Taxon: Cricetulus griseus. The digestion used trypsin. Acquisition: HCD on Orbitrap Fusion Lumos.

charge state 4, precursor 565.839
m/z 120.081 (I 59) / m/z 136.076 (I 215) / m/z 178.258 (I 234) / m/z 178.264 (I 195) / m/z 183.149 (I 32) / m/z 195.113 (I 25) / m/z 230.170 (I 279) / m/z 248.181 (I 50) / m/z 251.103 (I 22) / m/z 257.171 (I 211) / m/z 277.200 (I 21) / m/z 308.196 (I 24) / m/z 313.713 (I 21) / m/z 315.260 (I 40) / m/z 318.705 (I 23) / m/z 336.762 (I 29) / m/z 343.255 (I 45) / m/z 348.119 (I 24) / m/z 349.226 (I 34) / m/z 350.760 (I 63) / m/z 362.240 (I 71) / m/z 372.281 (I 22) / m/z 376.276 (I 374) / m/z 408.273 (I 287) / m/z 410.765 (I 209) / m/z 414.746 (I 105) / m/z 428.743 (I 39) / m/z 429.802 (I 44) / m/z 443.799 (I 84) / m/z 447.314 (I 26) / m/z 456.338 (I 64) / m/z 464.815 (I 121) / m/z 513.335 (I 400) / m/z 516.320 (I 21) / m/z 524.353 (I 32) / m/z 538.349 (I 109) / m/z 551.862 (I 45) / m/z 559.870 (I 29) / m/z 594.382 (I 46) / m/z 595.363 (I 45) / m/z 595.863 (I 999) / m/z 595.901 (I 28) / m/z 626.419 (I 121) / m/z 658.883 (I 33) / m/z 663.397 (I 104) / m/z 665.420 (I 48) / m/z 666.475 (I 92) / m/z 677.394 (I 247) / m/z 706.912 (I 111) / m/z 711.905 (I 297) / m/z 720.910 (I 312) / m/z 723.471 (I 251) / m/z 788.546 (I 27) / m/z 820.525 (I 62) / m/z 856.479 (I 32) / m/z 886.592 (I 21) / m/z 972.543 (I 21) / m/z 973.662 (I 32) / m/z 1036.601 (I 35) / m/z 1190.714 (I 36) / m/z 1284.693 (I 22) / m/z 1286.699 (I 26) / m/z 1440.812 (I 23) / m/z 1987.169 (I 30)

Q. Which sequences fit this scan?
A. [TMT6plex]-LK[TMT6plex]DLFDYSPPLHK[TMT6plex] [confident, 99%]

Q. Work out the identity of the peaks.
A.
120.081: imm. F
136.076: imm. Y
195.113: internal PP
230.170: intact tag
251.103: internal YS
257.171: y2++
308.196: internal PPL
313.713: y3++
315.260: a1
343.255: b1
350.760: b2++
362.240: y4++
376.276: y1
408.273: b3++
410.765: y5++
464.815: b4++
513.335: y2
538.349: b5++
595.863: b6++
626.419: y3
677.394: b7++
711.905: b8-H2O++
720.910: b8++
723.471: y4
820.525: y5
1190.714: b6
1440.812: b8